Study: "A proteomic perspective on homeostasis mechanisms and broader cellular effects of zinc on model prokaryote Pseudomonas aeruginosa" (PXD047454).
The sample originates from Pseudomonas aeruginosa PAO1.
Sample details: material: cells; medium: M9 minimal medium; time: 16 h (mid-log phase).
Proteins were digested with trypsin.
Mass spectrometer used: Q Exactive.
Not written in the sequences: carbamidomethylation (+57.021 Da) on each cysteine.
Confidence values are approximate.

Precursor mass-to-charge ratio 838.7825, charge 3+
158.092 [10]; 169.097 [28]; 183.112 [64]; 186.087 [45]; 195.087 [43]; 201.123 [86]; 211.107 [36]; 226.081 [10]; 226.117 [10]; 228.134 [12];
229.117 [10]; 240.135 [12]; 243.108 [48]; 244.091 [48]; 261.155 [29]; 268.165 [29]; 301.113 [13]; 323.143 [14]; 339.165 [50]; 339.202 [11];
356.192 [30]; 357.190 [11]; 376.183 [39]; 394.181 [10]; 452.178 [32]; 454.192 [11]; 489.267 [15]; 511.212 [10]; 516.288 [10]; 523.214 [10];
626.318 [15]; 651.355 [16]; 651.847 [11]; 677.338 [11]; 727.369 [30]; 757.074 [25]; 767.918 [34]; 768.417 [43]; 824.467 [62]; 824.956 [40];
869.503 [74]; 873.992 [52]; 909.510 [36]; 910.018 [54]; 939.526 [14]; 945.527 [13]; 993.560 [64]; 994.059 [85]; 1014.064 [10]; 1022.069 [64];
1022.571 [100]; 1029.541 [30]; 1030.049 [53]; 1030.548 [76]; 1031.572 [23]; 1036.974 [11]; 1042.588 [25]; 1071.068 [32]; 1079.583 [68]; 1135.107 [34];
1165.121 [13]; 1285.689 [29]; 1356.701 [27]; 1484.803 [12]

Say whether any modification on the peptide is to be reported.
No, none.

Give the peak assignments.
y2 = 261.155, y3 = 376.183, y4 = 489.267, y5 = 626.318, y6 = 727.369, y8 = 939.526, y14++ = 767.918, y15++ = 824.467, y16++ = 873.992, y17++ = 909.510, y19++ = 993.560, y20++ = 1022.069, y21++ = 1079.583, b2 = 229.117, y21-NH3++ = 1071.068, y22-NH3++ = 1135.107, b2-H2O = 211.107, b3-H2O = 339.165, b4-H2O = 454.192, b5-H2O = 511.212, a2 = 201.123, internal-GPA = 226.117, internal-PAA = 240.135, internal-QDG = 301.113, internal-PAAV = 339.202, y14++ M+1 = 768.417, y17++ M+1 = 910.018, y19++ M+1 = 994.059, y20++ M+1 = 1022.571

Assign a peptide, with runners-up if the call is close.
EVQDGPAAVIGLRPGDVITHLDNK, probability 99%